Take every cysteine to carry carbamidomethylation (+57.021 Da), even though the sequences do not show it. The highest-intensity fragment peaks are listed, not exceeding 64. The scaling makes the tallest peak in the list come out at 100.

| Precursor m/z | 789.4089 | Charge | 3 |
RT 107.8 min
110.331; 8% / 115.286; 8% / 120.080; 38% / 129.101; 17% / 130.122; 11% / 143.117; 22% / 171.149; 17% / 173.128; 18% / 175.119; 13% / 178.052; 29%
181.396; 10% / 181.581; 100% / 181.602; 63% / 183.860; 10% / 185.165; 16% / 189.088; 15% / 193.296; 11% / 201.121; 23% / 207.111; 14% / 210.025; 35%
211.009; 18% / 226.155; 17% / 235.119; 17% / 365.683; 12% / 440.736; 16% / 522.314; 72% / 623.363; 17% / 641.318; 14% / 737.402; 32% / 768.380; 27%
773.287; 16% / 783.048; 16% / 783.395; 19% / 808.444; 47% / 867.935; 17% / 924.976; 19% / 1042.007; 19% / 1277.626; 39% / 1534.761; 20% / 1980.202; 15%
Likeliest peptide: LGLSFNSISAVDN(-nh3)GSLANTPHLR
Probability: 0.35
Lower-ranked matches: none found
Neutral mass: 2365.205 Da
Peak annotations: 120.080 -> imm. F, 143.117 -> a2, 175.119 -> y1, 522.314 -> y4, 623.363 -> y5, 737.402 -> y6, 783.395 -> parent-18^3, 808.444 -> y7, 867.935 -> y17^2, 924.976 -> y18^2, 1042.007 -> y20^2, 1277.626 -> y12, 1534.761 -> y15

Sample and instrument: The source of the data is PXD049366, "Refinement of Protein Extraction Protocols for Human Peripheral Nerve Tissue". Organism(s): Homo sapiens. Proteolysis: trypsin. Mass spectrometer Orbitrap Eclipse, fragmentation HCD.